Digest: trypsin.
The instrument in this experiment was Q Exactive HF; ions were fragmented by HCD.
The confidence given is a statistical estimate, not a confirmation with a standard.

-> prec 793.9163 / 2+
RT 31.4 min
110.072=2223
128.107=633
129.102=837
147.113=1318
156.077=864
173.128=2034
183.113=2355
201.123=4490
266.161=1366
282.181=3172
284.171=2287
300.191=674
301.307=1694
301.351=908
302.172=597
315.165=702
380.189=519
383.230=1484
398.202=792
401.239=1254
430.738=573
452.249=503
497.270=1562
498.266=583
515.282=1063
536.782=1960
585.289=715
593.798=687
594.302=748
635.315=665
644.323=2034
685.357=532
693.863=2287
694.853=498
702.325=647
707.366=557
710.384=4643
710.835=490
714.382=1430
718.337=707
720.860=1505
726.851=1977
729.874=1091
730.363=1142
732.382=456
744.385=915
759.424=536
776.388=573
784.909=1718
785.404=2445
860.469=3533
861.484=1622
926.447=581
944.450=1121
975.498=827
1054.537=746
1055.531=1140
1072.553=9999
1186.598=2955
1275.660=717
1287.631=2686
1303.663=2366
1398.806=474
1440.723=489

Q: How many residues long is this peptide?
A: Its length is 14 residues.

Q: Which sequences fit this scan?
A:
* VTVTNPDTGRYVHK	firm

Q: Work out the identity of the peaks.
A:
110.07 → Imm-H
129.10 → y1-H2O+
147.11 → y1+
173.13 → a2+
183.11 → b2-H2O+
201.12 → b2+
266.16 → y2-H2O+
282.18 → b3-H2O+
284.17 → y2+
300.19 → b3+
302.17 → internal TVT
315.17 → internal VTN
383.23 → b4-H2O+
401.24 → b4+
430.74 → y7++
497.27 → b5-H2O+
515.28 → b5+
536.78 → y9++
585.29 → y10-NH3++
593.80 → y10++
594.30 → y10++ M+1
635.32 → y11-H2O++
644.32 → y11++
693.86 → y12++
720.86 → b13++
744.39 → y13++
759.42 → y6+
784.91 → precursor-H2O++
785.40 → precursor-NH3++
860.47 → y7+
975.50 → y8+
1054.54 → y9-H2O+
1055.53 → y9-NH3+
1072.55 → y9+
1186.60 → y10+
1275.66 → a12+
1287.63 → y11+
1303.66 → b12+
1440.72 → b13+